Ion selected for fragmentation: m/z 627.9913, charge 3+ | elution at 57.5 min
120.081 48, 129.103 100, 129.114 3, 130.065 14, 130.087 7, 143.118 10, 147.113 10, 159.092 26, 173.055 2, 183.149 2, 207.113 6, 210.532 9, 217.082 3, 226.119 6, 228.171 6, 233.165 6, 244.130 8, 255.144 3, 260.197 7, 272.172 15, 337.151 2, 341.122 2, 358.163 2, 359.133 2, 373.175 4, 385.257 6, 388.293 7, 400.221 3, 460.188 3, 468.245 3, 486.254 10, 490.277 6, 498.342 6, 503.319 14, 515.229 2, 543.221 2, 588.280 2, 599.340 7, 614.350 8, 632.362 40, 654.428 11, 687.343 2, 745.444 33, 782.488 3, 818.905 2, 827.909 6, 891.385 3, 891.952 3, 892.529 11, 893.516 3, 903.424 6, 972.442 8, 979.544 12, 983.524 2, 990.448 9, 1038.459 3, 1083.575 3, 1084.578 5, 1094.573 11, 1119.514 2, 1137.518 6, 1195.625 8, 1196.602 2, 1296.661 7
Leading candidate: VKGDWTTDSFIEDKIK
Confidence: 0.99
Monoisotopic mass: 1880.9520 Da
Precursor mass error: +0.0 ppm
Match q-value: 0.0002
Precursor neutral mass: 1880.952 Da
Residues whose order the peaks leave open: G3-D4
Interpreted peaks:
- immonium F, 120.081
- y1-H2O, 129.103
- y1-NH3, 130.087
- y1, 147.113
- immonium W, 159.092
- int. GD, 173.055
- int. TD, 217.082
- b2, 228.171
- int. DK, 244.130
- y2, 260.197
- int. IED, 358.163
- int. GDW, 359.133
- int. EDK, 373.175
- y3, 388.293
- b4, 400.221
- int. IEDK, 486.254
- y8++, 490.277
- y4, 503.319
- y5-H2O, 614.350
- y5, 632.362
- b6, 687.343
- y6, 745.444
- y14-H2O++, 818.905
- y14++, 827.909
- y15++, 891.952
- y7, 892.529
- b8, 903.424
- b9-H2O, 972.442
- y8, 979.544
- b9, 990.448
- y9, 1094.573
- b10-H2O, 1119.514
- b10, 1137.518
- y10, 1195.625
- y11, 1296.661

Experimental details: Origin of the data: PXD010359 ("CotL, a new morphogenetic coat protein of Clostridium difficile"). The sample analysed here came from Clostridioides difficile 630. Experimental condition: strain: 630; material: spores; extract: total spore proteins, urea 8 M. Cleaved with trypsin. Precursors were fragmented using HCD; instrument: Q Exactive HF.